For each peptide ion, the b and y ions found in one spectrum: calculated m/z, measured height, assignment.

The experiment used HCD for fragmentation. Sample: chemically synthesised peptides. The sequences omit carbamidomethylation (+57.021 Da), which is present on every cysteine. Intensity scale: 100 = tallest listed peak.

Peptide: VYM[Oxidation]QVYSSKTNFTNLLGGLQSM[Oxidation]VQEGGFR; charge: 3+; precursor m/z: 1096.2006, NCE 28
x 175.119; rel_int 39; annotation y1
x 263.139; rel_int 21; annotation b2
x 322.187; rel_int 13; annotation y2
x 379.209; rel_int 15; annotation y3
x 410.174; rel_int 43; annotation b3
x 436.230; rel_int 68; annotation y4
x 538.233; rel_int 71; annotation b4
x 565.273; rel_int 45; annotation y5
x 637.301; rel_int 65; annotation b5
x 691.330; rel_int 10; annotation y13^2
x 693.331; rel_int 66; annotation y6
x 732.845; rel_int 6; annotation b12^2
x 747.872; rel_int 6; annotation y14^2
x 783.369; rel_int 11; annotation b13^2
x 792.400; rel_int 47; annotation y7
x 800.365; rel_int 22; annotation b6
x 804.414; rel_int 8; annotation y15^2
x 840.390; rel_int 14; annotation b14^2
x 887.397; rel_int 8; annotation b7
x 896.932; rel_int 33; annotation b15^2
x 939.435; rel_int 34; annotation y8
x 1026.467; rel_int 83; annotation y9
x 1067.038; rel_int 7; annotation b19^2
x 1154.526; rel_int 60; annotation y10
x 1203.571; rel_int 17; annotation b10
x 1244.118; rel_int 9; annotation y23^2
x 1267.610; rel_int 7; annotation y11
x 1297.635; rel_int 6; annotation b23^2
x 1324.631; rel_int 30; annotation y12
x 1325.650; rel_int 25; annotation y24^2
x 1381.653; rel_int 100; annotation y13
x 1494.737; rel_int 26; annotation y14
x 1607.821; rel_int 8; annotation y15

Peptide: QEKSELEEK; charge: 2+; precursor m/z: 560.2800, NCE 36
x 147.113; rel_int 100; annotation y1
x 276.155; rel_int 56; annotation y2
x 405.198; rel_int 9; annotation y3
x 518.282; rel_int 25; annotation y4
x 734.357; rel_int 60; annotation y6
x 862.452; rel_int 30; annotation y7

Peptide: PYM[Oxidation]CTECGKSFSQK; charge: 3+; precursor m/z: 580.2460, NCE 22
x 147.113; rel_int 18; annotation y1
x 261.123; rel_int 31; annotation b2
x 362.203; rel_int 4; annotation y3
x 391.214; rel_int 4; annotation y7^2
x 408.159; rel_int 16; annotation b3
x 471.229; rel_int 26; annotation y8^2
x 535.750; rel_int 3; annotation y9^2
x 586.274; rel_int 7; annotation y10^2
x 596.304; rel_int 22; annotation y5
x 615.733; rel_int 4; annotation b10^2
x 666.290; rel_int 31; annotation y11^2
x 669.237; rel_int 4; annotation b5
x 689.267; rel_int 3; annotation b11^2
x 724.399; rel_int 3; annotation y6
x 739.807; rel_int 100; annotation y12^2
x 781.420; rel_int 7; annotation y7
x 796.813; rel_int 11; annotation b13^2
x 798.280; rel_int 15; annotation b6
x 821.339; rel_int 52; annotation y13^2
x 941.451; rel_int 5; annotation y8
x 1015.332; rel_int 3; annotation b8

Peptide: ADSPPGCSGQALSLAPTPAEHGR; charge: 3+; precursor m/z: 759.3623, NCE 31
x 175.119; rel_int 9; annotation y1
x 187.071; rel_int 7; annotation b2
x 232.140; rel_int 3; annotation y2
x 274.103; rel_int 13; annotation b3
x 333.670; rel_int 20; annotation y6^2
x 369.199; rel_int 7; annotation y3
x 371.156; rel_int 4; annotation b4
x 384.193; rel_int 3; annotation y7^2
x 432.720; rel_int 22; annotation y8^2
x 468.238; rel_int 8; annotation y9^2
x 498.242; rel_int 2; annotation y4
x 568.296; rel_int 2; annotation y11^2
x 569.279; rel_int 4; annotation y5
x 666.332; rel_int 32; annotation y6
x 685.261; rel_int 2; annotation b7
x 767.379; rel_int 8; annotation y7
x 864.432; rel_int 100; annotation y8
x 935.469; rel_int 17; annotation y9
x 953.465; rel_int 17; annotation y19^2
x 1001.992; rel_int 13; annotation y20^2
x 1028.410; rel_int 5; annotation b11
x 1045.508; rel_int 2; annotation y21^2
x 1048.553; rel_int 5; annotation y10
x 1135.585; rel_int 7; annotation y11
x 1228.526; rel_int 3; annotation b13

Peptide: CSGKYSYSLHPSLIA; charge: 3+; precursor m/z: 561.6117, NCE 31
x 203.139; rel_int 30; annotation y2
x 248.070; rel_int 14; annotation b2
x 305.091; rel_int 8; annotation b3
x 342.145; rel_int 1; annotation b6^2
x 433.186; rel_int 12; annotation b4
x 592.264; rel_int 89; annotation b10^2
x 596.250; rel_int 9; annotation b5
x 640.790; rel_int 12; annotation b11^2
x 683.282; rel_int 6; annotation b6
x 684.306; rel_int 100; annotation b12^2
x 740.848; rel_int 100; annotation b13^2
x 797.390; rel_int 15; annotation b14^2
x 933.377; rel_int 2; annotation b8
x 1046.461; rel_int 28; annotation b9
x 1183.520; rel_int 40; annotation b10

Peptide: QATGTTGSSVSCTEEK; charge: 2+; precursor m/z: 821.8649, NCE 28
x 147.113; rel_int 19; annotation y1
x 200.103; rel_int 26; annotation b2
x 276.155; rel_int 24; annotation y2
x 506.246; rel_int 21; annotation y4
x 666.276; rel_int 22; annotation y5
x 722.317; rel_int 40; annotation y14^2
x 753.308; rel_int 55; annotation y6
x 939.409; rel_int 41; annotation y8
x 1026.441; rel_int 37; annotation y9
x 1083.462; rel_int 100; annotation y10
x 1184.510; rel_int 95; annotation y11
x 1285.558; rel_int 21; annotation y12
x 1342.579; rel_int 45; annotation y13
x 1443.627; rel_int 43; annotation y14

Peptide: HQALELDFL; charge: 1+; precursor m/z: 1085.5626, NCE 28
x 266.125; rel_int 71; annotation b2
x 279.170; rel_int 3; annotation y2
x 337.162; rel_int 37; annotation b3
x 450.246; rel_int 51; annotation b4
x 579.289; rel_int 80; annotation b5
x 636.324; rel_int 2; annotation y5
x 692.373; rel_int 57; annotation b6
x 749.408; rel_int 2; annotation y6
x 807.400; rel_int 100; annotation b7
x 820.445; rel_int 7; annotation y7
x 948.504; rel_int 6; annotation y8
x 954.468; rel_int 67; annotation b8

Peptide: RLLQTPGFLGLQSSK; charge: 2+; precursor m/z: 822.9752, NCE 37
x 147.113; rel_int 38; annotation y1
x 234.145; rel_int 46; annotation y2
x 270.192; rel_int 3; annotation b2
x 321.177; rel_int 63; annotation y3
x 383.277; rel_int 13; annotation b3
x 383.732; rel_int 2; annotation b7^2
x 449.235; rel_int 15; annotation y4
x 457.266; rel_int 12; annotation b8^2
x 511.335; rel_int 22; annotation b4
x 513.808; rel_int 8; annotation b9^2
x 542.319; rel_int 14; annotation b10^2
x 562.320; rel_int 9; annotation y5
x 612.383; rel_int 39; annotation b5
x 619.341; rel_int 22; annotation y6
x 732.425; rel_int 11; annotation y7
x 766.457; rel_int 33; annotation b7
x 879.493; rel_int 2; annotation y8
x 913.525; rel_int 52; annotation b8
x 936.515; rel_int 2; annotation y9
x 1026.609; rel_int 27; annotation b9
x 1033.568; rel_int 15; annotation y10
x 1083.631; rel_int 100; annotation b10
x 1196.715; rel_int 45; annotation b11
x 1324.774; rel_int 17; annotation b12
x 1411.806; rel_int 6; annotation b13

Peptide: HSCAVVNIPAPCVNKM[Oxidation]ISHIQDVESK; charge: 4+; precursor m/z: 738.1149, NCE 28
x 147.113; rel_int 4; annotation y1
x 225.098; rel_int 5; annotation b2
x 234.145; rel_int 13; annotation y2
x 278.121; rel_int 6; annotation b5^2
x 327.655; rel_int 15; annotation b6^2
x 363.187; rel_int 2; annotation y3
x 384.677; rel_int 16; annotation b7^2
x 441.219; rel_int 13; annotation b8^2
x 456.166; rel_int 9; annotation b4
x 462.256; rel_int 7; annotation y4
x 478.246; rel_int 2; annotation y8^2
x 489.745; rel_int 3; annotation b9^2
x 555.234; rel_int 39; annotation b5
x 577.283; rel_int 4; annotation y5
x 634.313; rel_int 48; annotation y16^3
x 654.303; rel_int 26; annotation b6
x 657.992; rel_int 3; annotation y17^3
x 690.343; rel_int 59; annotation y18^3
x 705.341; rel_int 7; annotation y6
x 711.345; rel_int 2; annotation b19^3
x 768.346; rel_int 99; annotation b7
x 772.891; rel_int 2; annotation y13^2
x 818.425; rel_int 5; annotation y7
x 822.425; rel_int 13; annotation y14^2
x 881.430; rel_int 42; annotation b8
x 902.440; rel_int 4; annotation y15^2
x 950.966; rel_int 61; annotation y16^2
x 955.484; rel_int 4; annotation y8
x 986.485; rel_int 16; annotation y17^2
x 1035.011; rel_int 100; annotation y18^2
x 1042.516; rel_int 5; annotation y9
x 1049.520; rel_int 6; annotation b10
x 1148.575; rel_int 3; annotation y20^2

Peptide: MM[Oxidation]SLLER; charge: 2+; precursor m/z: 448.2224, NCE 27
x 175.119; rel_int 8; annotation y1
x 279.083; rel_int 15; annotation b2
x 304.162; rel_int 6; annotation y2
x 366.115; rel_int 4; annotation b3
x 382.702; rel_int 8; annotation y6^2
x 417.246; rel_int 14; annotation y3
x 479.199; rel_int 1; annotation b4
x 530.330; rel_int 11; annotation y4
x 617.362; rel_int 100; annotation y5
x 764.397; rel_int 26; annotation y6

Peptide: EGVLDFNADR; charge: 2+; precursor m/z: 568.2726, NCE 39
x 175.119; rel_int 56; annotation y1
x 187.071; rel_int 60; annotation b2
x 286.140; rel_int 14; annotation b3
x 290.146; rel_int 6; annotation y2
x 311.651; rel_int 1; annotation y5^2
x 361.183; rel_int 12; annotation y3
x 399.224; rel_int 1; annotation b4
x 475.226; rel_int 26; annotation y4
x 622.294; rel_int 100; annotation y5
x 737.321; rel_int 88; annotation y6
x 850.405; rel_int 55; annotation y7
x 949.474; rel_int 4; annotation y8
x 1006.495; rel_int 3; annotation y9

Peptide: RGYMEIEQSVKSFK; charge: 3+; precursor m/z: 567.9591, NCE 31
x 147.113; rel_int 17; annotation y1
x 294.181; rel_int 4; annotation y2
x 304.692; rel_int 2; annotation y5^2
x 319.142; rel_int 5; annotation b5^2
x 348.208; rel_int 5; annotation y6^2
x 375.684; rel_int 3; annotation b6^2
x 377.193; rel_int 9; annotation b3
x 381.213; rel_int 15; annotation y3
x 412.237; rel_int 8; annotation y7^2
x 440.205; rel_int 4; annotation b7^2
x 476.759; rel_int 7; annotation y8^2
x 508.234; rel_int 20; annotation b4
x 509.308; rel_int 14; annotation y4
x 533.301; rel_int 5; annotation y9^2
x 547.750; rel_int 2; annotation b9^2
x 608.377; rel_int 12; annotation y5
x 637.276; rel_int 100; annotation b5
x 663.342; rel_int 1; annotation y11^2
x 695.409; rel_int 36; annotation y6
x 704.848; rel_int 5; annotation b12^2
x 750.360; rel_int 43; annotation b6
x 778.382; rel_int 3; annotation b13^2
x 823.467; rel_int 22; annotation y7
x 879.403; rel_int 26; annotation b7
x 952.510; rel_int 19; annotation y8
x 1007.461; rel_int 4; annotation b8
x 1065.594; rel_int 2; annotation y9
x 1094.494; rel_int 2; annotation b9
x 1193.562; rel_int 4; annotation b10

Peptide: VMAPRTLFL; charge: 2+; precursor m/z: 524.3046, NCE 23
x 132.102; rel_int 13; annotation y1
x 231.116; rel_int 50; annotation b2
x 279.170; rel_int 15; annotation y2
x 302.153; rel_int 18; annotation b3
x 328.681; rel_int 1; annotation b6^2
x 373.732; rel_int 3; annotation y6^2
x 385.223; rel_int 3; annotation b7^2
x 392.254; rel_int 1; annotation y3
x 409.250; rel_int 11; annotation y7^2
x 458.757; rel_int 7; annotation b8^2
x 474.770; rel_int 5; annotation y8^2
x 555.307; rel_int 1; annotation b5
x 649.403; rel_int 1; annotation y5
x 656.355; rel_int 1; annotation b6
x 746.456; rel_int 56; annotation y6
x 769.439; rel_int 22; annotation b7
x 817.493; rel_int 100; annotation y7
x 916.507; rel_int 22; annotation b8
x 948.534; rel_int 17; annotation y8

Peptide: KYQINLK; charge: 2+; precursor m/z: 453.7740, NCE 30
x 147.113; rel_int 32; annotation y1
x 260.197; rel_int 14; annotation y2
x 292.166; rel_int 7; annotation b2
x 324.179; rel_int 2; annotation b5^2
x 374.240; rel_int 24; annotation y3
x 389.727; rel_int 1; annotation y6^2
x 420.224; rel_int 7; annotation b3
x 487.324; rel_int 26; annotation y4
x 533.308; rel_int 9; annotation b4
x 615.382; rel_int 42; annotation y5
x 647.351; rel_int 9; annotation b5
x 760.435; rel_int 8; annotation b6
x 778.446; rel_int 100; annotation y6